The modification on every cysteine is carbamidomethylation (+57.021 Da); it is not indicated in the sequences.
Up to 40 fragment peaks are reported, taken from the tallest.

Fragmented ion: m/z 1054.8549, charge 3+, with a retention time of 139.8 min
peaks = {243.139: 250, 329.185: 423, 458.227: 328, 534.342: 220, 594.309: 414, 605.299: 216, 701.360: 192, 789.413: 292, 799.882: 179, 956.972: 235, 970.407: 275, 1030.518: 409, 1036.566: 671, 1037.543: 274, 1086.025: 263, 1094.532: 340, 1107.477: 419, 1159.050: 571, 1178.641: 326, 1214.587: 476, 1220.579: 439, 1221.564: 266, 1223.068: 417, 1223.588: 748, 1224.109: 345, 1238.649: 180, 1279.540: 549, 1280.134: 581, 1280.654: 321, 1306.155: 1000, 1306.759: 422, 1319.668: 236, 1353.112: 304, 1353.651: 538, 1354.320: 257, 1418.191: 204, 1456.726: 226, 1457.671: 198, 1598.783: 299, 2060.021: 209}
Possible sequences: {"TNLEFLQEQFNSIAAHVLHCTDSGFGAR": "90%"}
Modified residues: only the fixed ones
Calculated mass: 3161.4989 Da
Error: +13.9 ppm
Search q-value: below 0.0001
From protein: Large proline-rich protein BAG6 (BAG6, P46379)
Residues: 837-864
Organism: Homo sapiens
Precursor neutral mass: 3161.543 Da
Residues the ladder does not order: T1-L3, N11-I13, A14-V17, C20-D22, S23-R28
Fragment annotation:
  1159.05 y21^2
  1214.59 y22-NH3^2
  1220.58 y11
  329.19 b3
  1107.48 y10
  1223.07 y22^2
  594.31 y6
  1030.52 y19^2
  1094.53 y20^2
  458.23 b4
  1598.78 y15
  970.41 y9
  1086.03 y20-NH3^2
  956.97 y18^2
  605.30 b5
  2060.02 y19
  701.36 b6-NH3
  799.88 y15^2

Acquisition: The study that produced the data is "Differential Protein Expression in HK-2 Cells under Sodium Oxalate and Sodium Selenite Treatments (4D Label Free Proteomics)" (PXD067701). In terms of species, the sample is from Homo sapiens. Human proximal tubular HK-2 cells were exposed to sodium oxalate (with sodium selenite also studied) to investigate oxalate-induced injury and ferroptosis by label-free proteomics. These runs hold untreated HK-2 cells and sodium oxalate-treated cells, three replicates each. Experimental condition: strain: HK-2; material: cells. enzyme=trypsin. Setup: Q Exactive, HCD.